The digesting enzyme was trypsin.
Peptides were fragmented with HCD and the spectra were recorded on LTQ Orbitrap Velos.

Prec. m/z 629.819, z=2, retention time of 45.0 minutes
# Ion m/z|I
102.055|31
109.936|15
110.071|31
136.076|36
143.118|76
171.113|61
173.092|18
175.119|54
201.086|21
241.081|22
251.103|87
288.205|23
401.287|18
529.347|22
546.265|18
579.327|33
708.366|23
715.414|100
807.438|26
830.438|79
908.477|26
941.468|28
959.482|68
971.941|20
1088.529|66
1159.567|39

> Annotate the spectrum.
175.12 (y1+ +R); 288.21 (y2+ +L); 401.29 (y3+ +I); 529.35 (y4+ +Q); 715.41 (y6+ +GE); 830.44 (y7+ +D); 959.48 (y8+ +E); 1088.53 (y9+ +E); 1159.57 (y10+ +A); 171.11 (b2+ +VA); 941.47 (y8-H2O+); 143.12 (a2+); 173.09 (int AE-CO); 201.09 (int AE); 102.06 (imm. E)

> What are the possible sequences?
VAEEDGEQILR - confident

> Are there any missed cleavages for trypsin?
None.

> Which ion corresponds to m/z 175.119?
m/z 175.119 = y1+; the last residue (R), charge 1+.

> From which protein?
ABC transporter ATP-binding protein (FQA18_08510, A0A6C0UPL9), residues 13 to 23 (other genes whose proteins hold it: 1).